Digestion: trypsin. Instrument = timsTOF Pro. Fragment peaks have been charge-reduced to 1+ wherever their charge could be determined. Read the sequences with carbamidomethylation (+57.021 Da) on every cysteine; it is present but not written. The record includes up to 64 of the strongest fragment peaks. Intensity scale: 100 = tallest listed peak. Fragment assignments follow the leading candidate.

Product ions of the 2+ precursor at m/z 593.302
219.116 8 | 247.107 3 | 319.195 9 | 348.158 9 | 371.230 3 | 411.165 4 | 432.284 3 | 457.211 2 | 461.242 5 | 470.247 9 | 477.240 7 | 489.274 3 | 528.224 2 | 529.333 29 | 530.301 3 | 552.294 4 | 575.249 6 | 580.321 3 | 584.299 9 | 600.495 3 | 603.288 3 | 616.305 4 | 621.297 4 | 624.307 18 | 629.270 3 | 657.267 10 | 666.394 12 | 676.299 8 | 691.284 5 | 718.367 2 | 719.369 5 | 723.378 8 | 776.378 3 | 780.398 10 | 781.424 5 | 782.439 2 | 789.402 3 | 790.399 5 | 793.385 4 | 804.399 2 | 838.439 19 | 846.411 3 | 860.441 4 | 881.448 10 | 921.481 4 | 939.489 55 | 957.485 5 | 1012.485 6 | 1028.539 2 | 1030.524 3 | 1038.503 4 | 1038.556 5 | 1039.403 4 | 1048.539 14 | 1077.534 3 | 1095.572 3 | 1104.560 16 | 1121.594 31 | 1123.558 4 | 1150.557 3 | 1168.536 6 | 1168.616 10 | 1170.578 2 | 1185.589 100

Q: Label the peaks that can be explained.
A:
219.12: a2
247.11: b2
319.20: y3
348.16: b3
411.17: int. TGDH
432.28: y4
461.24: y9-H2O^2
470.25: y9^2
529.33: y5
584.30: prec-H2O^2
629.27: a6
657.27: b6
666.39: y6
781.42: y7
838.44: y8
921.48: y9-H2O
939.49: y9
1038.56: y10
1185.59: prec

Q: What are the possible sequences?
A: M(+15.99)VTGDHPITAK (99%)

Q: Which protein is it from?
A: Sodium/potassium-transporting ATPase subunit alpha-1 (Atp1a1, Q8VDN2), residues 615 to 625 (other genes whose proteins hold it: 5).